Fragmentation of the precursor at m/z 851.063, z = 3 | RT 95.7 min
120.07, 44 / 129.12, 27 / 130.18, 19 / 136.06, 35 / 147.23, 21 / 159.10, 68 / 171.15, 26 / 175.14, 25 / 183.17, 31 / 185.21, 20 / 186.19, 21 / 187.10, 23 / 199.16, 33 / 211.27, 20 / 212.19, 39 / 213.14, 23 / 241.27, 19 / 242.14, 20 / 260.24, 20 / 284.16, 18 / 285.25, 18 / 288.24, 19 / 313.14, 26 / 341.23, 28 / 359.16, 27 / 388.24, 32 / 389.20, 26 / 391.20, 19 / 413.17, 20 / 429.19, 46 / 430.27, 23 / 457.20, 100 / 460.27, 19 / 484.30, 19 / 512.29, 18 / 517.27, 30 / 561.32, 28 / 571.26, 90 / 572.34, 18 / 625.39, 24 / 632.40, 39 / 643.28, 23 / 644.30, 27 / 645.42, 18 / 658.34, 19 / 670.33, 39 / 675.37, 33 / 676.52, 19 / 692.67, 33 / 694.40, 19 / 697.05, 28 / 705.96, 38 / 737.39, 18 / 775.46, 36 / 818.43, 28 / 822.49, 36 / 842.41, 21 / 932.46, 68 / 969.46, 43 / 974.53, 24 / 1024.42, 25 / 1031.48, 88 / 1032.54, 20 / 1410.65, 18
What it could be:
1. GDWASGYFGTVPNTEFFNTAELK, probability 99%
Molecular formula: C118H163N27O37
Calculated mass: 2550.1703 Da
Explained intensity: 38%
Backbone bonds with an ion: 12 of 22
Protein: Putative virion structural protein 14 (SPN3US_0147, G5DEP0)
Position in protein: 98-120
Residues the ladder does not order: G1-W3, A4-S5, G6-Y7, F8-V11, P12-E15
Fragment annotation: 147.23 is y1 | 260.24 is y2 | 389.20 is y3 | 460.27 is y4 | 561.32 is y5 | 675.37 is y6 | 822.49 is y7 | 969.46 is y8 | 1410.65 is y12 | 705.96 is y12^2 | 359.16 is b3 | 517.27 is b5 | 737.39 is b7 | 571.26 is b11^2 | 129.12 is y1-H2O | 242.14 is y2-H2O | 658.34 is y6-NH3 | 697.05 is y12-H2O^2 | 1024.42 is b10-H2O | 120.07 is imm. F | 136.06 is imm. Y | 159.10 is imm. W | 676.52 is y6+i

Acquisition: Sample organism: Salmonella phage SPN3US. Protease used: trypsin. The peptides were measured on Orbitrap Fusion Lumos. The fragment scans are low resolution (about ±0.5 m/z).